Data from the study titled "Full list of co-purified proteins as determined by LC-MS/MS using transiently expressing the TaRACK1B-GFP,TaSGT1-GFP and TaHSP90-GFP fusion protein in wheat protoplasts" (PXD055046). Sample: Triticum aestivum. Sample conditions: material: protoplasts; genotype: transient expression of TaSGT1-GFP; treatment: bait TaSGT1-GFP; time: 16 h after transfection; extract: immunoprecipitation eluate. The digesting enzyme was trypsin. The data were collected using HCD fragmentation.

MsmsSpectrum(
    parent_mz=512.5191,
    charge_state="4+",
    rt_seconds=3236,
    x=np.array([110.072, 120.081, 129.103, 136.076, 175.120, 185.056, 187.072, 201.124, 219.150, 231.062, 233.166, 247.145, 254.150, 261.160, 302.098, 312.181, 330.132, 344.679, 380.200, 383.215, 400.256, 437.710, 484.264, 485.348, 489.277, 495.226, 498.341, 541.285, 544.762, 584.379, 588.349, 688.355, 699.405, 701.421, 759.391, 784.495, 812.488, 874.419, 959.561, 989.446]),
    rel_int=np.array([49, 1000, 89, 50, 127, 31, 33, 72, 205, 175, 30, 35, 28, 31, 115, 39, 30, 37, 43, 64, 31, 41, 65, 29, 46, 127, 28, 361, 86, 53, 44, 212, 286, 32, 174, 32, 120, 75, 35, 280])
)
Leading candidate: KLASLADLFVN[+0.9840]DAFGTAHR
Match confidence: 99%
Alternatives: n/a
Mods: deamidation on N11 | Calculated mass: 2046.0534 Da | Mass error: -3.0 ppm | Backbone bonds with an ion: 14 of 18 | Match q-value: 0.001 | Measured neutral mass: 2046.047 Da | Order not fixed by the main ion series: K1-S4, L5-A6
Marked peaks:
* 175.120 = y(1)+
* 312.181 = y(2)+
* 383.215 = y(3)+
* 484.264 = y(4)+
* 541.285 = y(5)+
* 688.355 = y(6)+
* 344.679 = y(6)++
* 759.391 = y(7)+
* 380.200 = y(7)++
* 874.419 = y(8)+
* 437.710 = y(8)++
* 989.446 = y(9)+
* 495.226 = y(9)++
* 544.762 = y(10)++
* 400.256 = b(4)+
* 584.379 = b(6)+
* 699.405 = b(7)+
* 812.488 = b(8)+
* 959.561 = b(9)+
* 784.495 = a(8)+
* 187.072 = AD internal
* 201.124 = SL internal
* 219.150 = FV-CO internal
* 231.062 = N[+0.9840]D internal
* 233.166 = LF-CO internal
* 247.145 = FV internal
* 261.160 = LF internal
* 302.098 = N[+0.9840]DA internal
* 330.132 = VN[+0.9840]D internal
* 110.072 = imm(H)
* 120.081 = imm(F)